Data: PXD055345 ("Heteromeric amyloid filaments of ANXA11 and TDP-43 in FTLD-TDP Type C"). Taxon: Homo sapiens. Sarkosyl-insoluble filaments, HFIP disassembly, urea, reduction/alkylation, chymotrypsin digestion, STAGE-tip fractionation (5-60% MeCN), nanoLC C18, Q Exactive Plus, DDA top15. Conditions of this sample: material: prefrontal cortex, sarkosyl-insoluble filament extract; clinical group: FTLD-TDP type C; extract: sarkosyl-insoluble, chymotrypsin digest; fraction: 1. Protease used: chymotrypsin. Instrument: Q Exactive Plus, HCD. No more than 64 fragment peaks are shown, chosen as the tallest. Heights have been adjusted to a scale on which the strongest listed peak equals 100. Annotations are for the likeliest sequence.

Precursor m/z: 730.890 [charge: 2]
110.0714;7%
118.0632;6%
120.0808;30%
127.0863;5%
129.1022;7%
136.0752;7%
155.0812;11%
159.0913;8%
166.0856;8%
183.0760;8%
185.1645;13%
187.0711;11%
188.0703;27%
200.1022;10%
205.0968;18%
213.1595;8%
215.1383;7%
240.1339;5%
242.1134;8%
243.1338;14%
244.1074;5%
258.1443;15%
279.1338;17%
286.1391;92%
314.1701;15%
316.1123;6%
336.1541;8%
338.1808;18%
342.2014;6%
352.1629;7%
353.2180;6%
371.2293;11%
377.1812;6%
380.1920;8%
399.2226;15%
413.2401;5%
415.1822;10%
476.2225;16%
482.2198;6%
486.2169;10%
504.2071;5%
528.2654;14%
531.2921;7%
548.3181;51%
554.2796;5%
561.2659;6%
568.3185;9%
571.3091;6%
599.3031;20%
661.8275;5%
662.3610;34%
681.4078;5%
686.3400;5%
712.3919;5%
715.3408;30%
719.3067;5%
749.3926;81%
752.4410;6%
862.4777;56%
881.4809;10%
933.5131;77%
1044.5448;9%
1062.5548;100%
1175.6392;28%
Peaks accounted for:
338.1808  y2+
548.3181  y4+
662.3610  y5+
749.3926  y6+
862.4777  y7+
933.5131  y8+
1062.5548  y9+
1175.6392  y10+
187.0711  b2+
286.1391  b3+
399.2226  b4+
528.2654  b5+
599.3031  b6+
712.3919  b7+
531.2921  y4-NH3+
1044.5448  y9-H2O+
258.1443  a3+
371.2293  a4+
571.3091  a6+
185.1645  int(VI-CO)
213.1595  int(VI)
215.1383  int(IE-CO)
243.1338  int(IE)
314.1701  int(IEA)
342.2014  int(VIE)
413.2401  int(VIEA)
136.0752  imm(Y)
Peptide matches: {"ADVIEALSNPIRY": "confident, 99%"}
Elemental formula: C65H105N17O21 | Monoisotopic mass: 1459.7671 Da | Share of listed intensity explained: 67% | Bond coverage: 9 of 12 | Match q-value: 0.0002 | Observed mass: 1459.765 Da